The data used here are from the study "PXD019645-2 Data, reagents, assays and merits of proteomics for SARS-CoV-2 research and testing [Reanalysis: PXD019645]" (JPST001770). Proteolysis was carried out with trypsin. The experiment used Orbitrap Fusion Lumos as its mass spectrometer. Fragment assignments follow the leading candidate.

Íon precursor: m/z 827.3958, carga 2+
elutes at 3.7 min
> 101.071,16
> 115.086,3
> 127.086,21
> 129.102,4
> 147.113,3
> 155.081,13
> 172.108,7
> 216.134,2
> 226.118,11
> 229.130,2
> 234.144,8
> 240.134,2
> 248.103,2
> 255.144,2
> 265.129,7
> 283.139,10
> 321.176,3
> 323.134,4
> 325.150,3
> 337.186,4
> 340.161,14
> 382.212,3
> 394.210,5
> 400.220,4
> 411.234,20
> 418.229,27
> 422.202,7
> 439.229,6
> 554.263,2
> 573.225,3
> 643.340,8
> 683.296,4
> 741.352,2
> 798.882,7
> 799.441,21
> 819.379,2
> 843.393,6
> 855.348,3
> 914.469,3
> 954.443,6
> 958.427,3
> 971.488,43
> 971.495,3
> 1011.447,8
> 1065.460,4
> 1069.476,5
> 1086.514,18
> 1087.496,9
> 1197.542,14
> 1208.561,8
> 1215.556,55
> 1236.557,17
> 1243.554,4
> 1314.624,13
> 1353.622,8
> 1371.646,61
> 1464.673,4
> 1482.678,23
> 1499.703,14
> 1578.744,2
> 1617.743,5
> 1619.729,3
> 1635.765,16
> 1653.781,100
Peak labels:
| m/z | ion |
|---|---|
| 147.113 | y1 |
| 234.144 | y2 |
| 321.176 | y3 |
| 418.229 | y4 |
| 643.340 | y6 |
| 799.441 | y7 |
| 914.469 | y8 |
| 971.488 | y9 |
| 1086.514 | y10 |
| 1215.556 | y11 |
| 1314.624 | y12 |
| 1371.646 | y13 |
| 1499.703 | y14 |
| 798.882 | y15(2+) |
| 155.081 | b2 |
| 283.139 | b3 |
| 340.161 | b4 |
| 439.229 | b5 |
| 683.296 | b7 |
| 855.348 | b9 |
| 1011.447 | b10 |
| 1236.557 | b12 |
| 129.102 | y1-H2O |
| 216.134 | y2-H2O |
| 400.220 | y4-H2O |
| 1197.542 | y11-H2O |
| 1482.678 | y14-NH3 |
| 741.352 | y14-H2O(2+) |
| 1578.744 | y15-H2O |
| 265.129 | b3-H2O |
| 323.134 | b4-NH3 |
| 422.202 | b5-NH3 |
| 127.086 | a2 |
| 255.144 | a3 |
| 411.234 | a5 |
| 1208.561 | a12 |
| 1653.781 | parent |
| 226.118 | int PQ |
| 101.071 | Q immonium |
Call: GPQGVEDGDRPQPSSK
P(correct): 0.99
Competing matches: nothing close
PTMs: none
Elemental formula: C67H108N22O27
Explained intensity: 84%
Backbone bonds with an ion: 14 of 15
Precursor neutral mass: 1652.777 Da
Order not shown by the fragments: P11-Q12